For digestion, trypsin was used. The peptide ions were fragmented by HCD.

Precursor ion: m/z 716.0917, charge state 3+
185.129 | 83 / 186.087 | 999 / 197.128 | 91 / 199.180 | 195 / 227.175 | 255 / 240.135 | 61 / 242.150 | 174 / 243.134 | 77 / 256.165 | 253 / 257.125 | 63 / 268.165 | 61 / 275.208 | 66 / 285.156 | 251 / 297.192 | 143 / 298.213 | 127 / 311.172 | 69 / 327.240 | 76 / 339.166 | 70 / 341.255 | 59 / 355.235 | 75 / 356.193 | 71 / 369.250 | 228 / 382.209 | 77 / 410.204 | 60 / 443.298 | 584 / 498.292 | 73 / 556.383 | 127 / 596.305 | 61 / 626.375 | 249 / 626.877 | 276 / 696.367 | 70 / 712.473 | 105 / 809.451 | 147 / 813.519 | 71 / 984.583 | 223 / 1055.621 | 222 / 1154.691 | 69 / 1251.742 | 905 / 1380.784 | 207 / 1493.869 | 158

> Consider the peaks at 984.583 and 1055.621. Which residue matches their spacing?
The spacing of 71.038 matches alanine (A), whose residue mass is 71.037.

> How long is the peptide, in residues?
It contains 22 residues.

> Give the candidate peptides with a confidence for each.
GQVAAIIIEPVAGNTGVIPAKK - 0.99

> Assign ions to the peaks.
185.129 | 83 AI internal / 186.087 | 999 b2 / 197.128 | 91 PV internal / 199.180 | 195 II-CO internal / 227.175 | 255 II internal / 240.135 | 61 ? / 242.150 | 174 VAA internal / 243.134 | 77 IE internal / 256.165 | 253 AAI internal / 257.125 | 63 ? / 268.165 | 61 PVA internal / 275.208 | 66 y2 / 285.156 | 251 b3 / 297.192 | 143 PAK internal / 298.213 | 127 AII internal / 311.172 | 69 ? / 327.240 | 76 ? / 339.166 | 70 b4-NH3 / 341.255 | 59 ? / 355.235 | 75 VAAI internal / 356.193 | 71 b4 / 369.250 | 228 AAII internal / 382.209 | 77 ? / 410.204 | 60 b5-NH3 / 443.298 | 584 y4 / 498.292 | 73 ? / 556.383 | 127 y5 / 596.305 | 61 ? / 626.375 | 249 y13 2+ / 626.877 | 276 y13 2+ isotope / 696.367 | 70 ? / 712.473 | 105 y7 / 809.451 | 147 ? / 813.519 | 71 y8 / 984.583 | 223 y10 / 1055.621 | 222 y11 / 1154.691 | 69 y12 / 1251.742 | 905 y13 / 1380.784 | 207 y14 / 1493.869 | 158 y15

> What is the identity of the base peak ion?
m/z 186.087 is labelled b2, which refers to the first 2 residues (GQ), charge 1+.

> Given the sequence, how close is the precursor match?
The calculated m/z equals 716.0913; accordingly, the error equals +0.5 ppm.

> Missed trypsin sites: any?
1 (after K21).